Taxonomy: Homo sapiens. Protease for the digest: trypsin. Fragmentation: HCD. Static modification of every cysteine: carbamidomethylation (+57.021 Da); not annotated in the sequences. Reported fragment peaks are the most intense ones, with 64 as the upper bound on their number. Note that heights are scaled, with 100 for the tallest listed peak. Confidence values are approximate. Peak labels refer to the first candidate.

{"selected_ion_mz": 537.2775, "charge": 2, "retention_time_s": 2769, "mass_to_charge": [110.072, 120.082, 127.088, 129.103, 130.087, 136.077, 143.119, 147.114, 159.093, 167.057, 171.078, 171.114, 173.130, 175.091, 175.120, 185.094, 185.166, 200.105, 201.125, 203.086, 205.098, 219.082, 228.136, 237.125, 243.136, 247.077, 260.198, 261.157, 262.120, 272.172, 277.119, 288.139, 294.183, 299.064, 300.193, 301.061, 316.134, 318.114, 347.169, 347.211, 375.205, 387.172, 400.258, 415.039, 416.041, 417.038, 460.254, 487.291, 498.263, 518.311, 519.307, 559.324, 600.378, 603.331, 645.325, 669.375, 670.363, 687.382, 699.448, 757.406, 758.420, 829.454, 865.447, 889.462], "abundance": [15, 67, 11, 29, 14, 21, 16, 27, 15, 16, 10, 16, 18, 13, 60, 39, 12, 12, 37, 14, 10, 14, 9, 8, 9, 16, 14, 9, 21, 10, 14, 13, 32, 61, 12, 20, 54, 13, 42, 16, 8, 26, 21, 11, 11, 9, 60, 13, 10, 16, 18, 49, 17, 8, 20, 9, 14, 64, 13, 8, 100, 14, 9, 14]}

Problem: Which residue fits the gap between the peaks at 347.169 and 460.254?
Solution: The peaks are 113.085 apart, matching leucine or isoleucine (L/I) with residue mass 113.084.

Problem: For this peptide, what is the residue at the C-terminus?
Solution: The residue is arginine (R).

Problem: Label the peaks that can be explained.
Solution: y1 at 175.120; b2 at 185.094; a3 at 288.139; b3 at 316.134; y3 at 347.169; b4 at 387.172; y4 at 460.254; y5 at 559.324; y6-H2O at 669.375; y6-NH3 at 670.363; y6 at 687.382; y7 at 758.420; y8 at 889.462

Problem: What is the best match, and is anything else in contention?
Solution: {"[+42.0106]-AAMAQVIGDR": "very high"}